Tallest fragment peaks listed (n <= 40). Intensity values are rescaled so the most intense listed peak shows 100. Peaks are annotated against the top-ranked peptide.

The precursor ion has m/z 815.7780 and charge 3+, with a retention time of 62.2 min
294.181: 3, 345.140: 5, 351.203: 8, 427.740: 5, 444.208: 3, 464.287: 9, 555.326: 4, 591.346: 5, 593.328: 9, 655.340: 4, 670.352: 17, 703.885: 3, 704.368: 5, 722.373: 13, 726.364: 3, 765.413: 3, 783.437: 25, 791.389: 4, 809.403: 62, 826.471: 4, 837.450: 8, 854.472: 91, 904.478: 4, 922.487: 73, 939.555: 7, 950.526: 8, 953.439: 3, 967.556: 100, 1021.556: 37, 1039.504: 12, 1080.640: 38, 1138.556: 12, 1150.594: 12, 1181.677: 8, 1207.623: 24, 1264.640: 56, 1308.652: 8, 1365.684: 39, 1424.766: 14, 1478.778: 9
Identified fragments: y2 294.181 | int. TGGE 345.140 | y3 351.203 | b8(2+) 427.740 | y4 464.287 | b5 555.326 | b11(2+) 591.346 | y5 593.328 | b6 670.352 | b14-H2O(2+) 703.885 | y6 722.373 | b7 783.437 | y7-H2O 791.389 | y7 809.403 | b8-NH3 837.450 | b8 854.472 | y8-H2O 904.478 | y8 922.487 | a9 939.555 | b9-NH3 950.526 | b9 967.556 | y9 1021.556 | b10 1080.640 | y10 1150.594 | b11 1181.677 | y11 1207.623 | y12 1264.640 | y13 1365.684 | b14 1424.766 | y14 1478.778
Best candidate: KANLQDIAILTGGEVISEELGFK
Est. probability: 0.99
Modified residues: none | Precursor error: -1.7 ppm | Bonds covered: 17 of 22 | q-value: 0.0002 | Protein match: Uncharacterized protein (PPAR00522_LOCUS16354, A0A7S0V829) | Residues: 313-335

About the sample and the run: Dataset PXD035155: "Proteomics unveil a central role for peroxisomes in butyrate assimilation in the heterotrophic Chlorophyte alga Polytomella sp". This one is from Polytomella sp. SAG 198.80. Total cell proteins stacked in 12% SDS-PAGE, in-gel trypsin digestion; nanoLC-MS/MS on Ultimate 3000 RSLCnano with C18 column (80 min gradient) and Q Exactive HF; label-free MS1 quantification. Sample conditions: strain: SAG 198.80; material: cells; medium: HAP medium with acetate (1 gC/L); time: exponential growth phase. enzyme=trypsin. Note that the instrument was Q Exactive HF.